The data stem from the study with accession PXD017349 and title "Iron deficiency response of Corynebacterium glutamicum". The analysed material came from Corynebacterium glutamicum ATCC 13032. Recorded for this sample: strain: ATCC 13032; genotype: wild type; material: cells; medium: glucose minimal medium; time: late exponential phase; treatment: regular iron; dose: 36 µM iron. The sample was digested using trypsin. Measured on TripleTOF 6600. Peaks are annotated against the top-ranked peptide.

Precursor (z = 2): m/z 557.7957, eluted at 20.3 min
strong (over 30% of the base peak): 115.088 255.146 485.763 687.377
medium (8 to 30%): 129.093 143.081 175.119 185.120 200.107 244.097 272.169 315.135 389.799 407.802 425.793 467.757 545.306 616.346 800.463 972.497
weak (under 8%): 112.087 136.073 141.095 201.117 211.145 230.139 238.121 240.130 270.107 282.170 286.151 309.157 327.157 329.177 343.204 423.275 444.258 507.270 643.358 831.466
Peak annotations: y1 at 175.119 | y2 at 272.169 | y3 at 343.204 | y4 at 444.258 | y5 at 545.306 | y6 at 616.346 | y7 at 687.377 | y8 at 800.463 | y10 at 972.497 | b2 at 143.081 | b4 at 315.135 | y2-NH3 at 255.146 | a2 at 115.088 | imm. R-NH3 at 112.087
Top candidate: AAGDIAATTAPR (99%)
Molecular formula: C46H79N15O17
Bond coverage: 9 of 11
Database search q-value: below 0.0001
Species: Corynebacterium glutamicum
Measured neutral mass: 1113.577 Da
Order not shown by the fragments: G3-D4